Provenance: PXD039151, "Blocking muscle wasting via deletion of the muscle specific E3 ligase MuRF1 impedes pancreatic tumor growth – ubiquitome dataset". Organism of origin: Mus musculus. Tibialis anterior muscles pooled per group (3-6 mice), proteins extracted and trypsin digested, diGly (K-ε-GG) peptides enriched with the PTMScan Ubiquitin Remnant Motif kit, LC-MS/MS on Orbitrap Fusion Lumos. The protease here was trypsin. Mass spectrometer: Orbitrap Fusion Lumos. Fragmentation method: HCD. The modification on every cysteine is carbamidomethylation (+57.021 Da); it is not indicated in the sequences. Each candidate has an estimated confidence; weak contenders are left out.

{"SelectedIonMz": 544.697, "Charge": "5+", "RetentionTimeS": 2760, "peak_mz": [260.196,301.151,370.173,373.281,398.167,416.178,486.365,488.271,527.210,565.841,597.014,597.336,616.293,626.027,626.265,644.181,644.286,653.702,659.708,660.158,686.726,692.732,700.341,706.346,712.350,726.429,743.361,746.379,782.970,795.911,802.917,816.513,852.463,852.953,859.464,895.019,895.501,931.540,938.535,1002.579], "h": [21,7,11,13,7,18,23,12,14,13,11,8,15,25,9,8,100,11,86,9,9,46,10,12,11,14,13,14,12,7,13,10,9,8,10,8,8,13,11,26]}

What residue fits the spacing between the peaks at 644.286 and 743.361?
The residue matching the gap of 99.075 is valine (V), residue mass 99.068.

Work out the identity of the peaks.
y2 = 260.196, y3 = 373.281, y4 = 486.365, y8 = 816.513, y9 = 931.540, y10 = 1002.579, y11++ = 565.841, y14++ = 726.429, y15++ = 782.970, y17++ = 895.019, y17+++ = 597.014, y18++ = 938.535, y18+++ = 626.027, y19+++ = 659.708, y20+++ = 692.732, b3 = 301.151, b4 = 416.178, b6 = 644.286, b7 = 743.361, b21+++ = 712.350, b4-H2O = 398.167, b5-H2O = 527.210, a6 = 616.293

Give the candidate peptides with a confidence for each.
- KGDDEVVTSSHLAIHKADGSSVLIIK (0.99)

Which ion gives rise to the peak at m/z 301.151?
That's b3 at m/z 301.151, in other words the first 3 residues (KGD), charge 1+.